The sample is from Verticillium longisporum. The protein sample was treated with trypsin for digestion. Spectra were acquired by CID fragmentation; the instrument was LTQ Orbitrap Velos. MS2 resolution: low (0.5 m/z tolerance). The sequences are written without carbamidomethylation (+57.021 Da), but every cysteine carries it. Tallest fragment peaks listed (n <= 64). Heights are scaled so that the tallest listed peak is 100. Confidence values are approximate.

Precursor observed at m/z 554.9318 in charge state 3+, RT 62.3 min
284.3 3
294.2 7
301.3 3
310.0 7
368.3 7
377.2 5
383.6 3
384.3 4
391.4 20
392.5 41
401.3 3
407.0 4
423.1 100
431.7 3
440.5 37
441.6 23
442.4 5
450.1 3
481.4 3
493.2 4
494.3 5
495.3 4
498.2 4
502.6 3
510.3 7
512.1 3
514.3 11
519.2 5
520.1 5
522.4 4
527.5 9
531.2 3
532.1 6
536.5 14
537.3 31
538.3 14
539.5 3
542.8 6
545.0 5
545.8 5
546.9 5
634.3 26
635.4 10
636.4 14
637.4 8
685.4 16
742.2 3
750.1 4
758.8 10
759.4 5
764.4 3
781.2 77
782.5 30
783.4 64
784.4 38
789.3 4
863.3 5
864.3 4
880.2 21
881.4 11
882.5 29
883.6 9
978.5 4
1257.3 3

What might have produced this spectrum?
DPSGNYFVFNDIFK
Conf.: 99%

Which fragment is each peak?
294.2 y2 | 391.4 b7(2+) | 392.5 y6(2+) | 440.5 b8(2+) | 514.3 b9(2+) | 522.4 y4 | 634.3 b6 | 635.4 b6 M+1 | 636.4 y5 | 685.4 b12(2+) | 758.8 b13(2+) | 781.2 b7 | 783.4 y6 | 784.4 y6 M+1 | 880.2 b8 | 881.4 b8 M+1 | 882.5 y7 | 883.6 y7 M+1

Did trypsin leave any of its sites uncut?
No site was missed.

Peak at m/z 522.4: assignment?
m/z 522.4 is y4: the last 4 residues (DIFK), charge 1+.

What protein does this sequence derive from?
NTF2-related export protein (BN1723_003117, A0A0G4LPH1), residues 128 to 141; number of other genes with the same peptide: 1.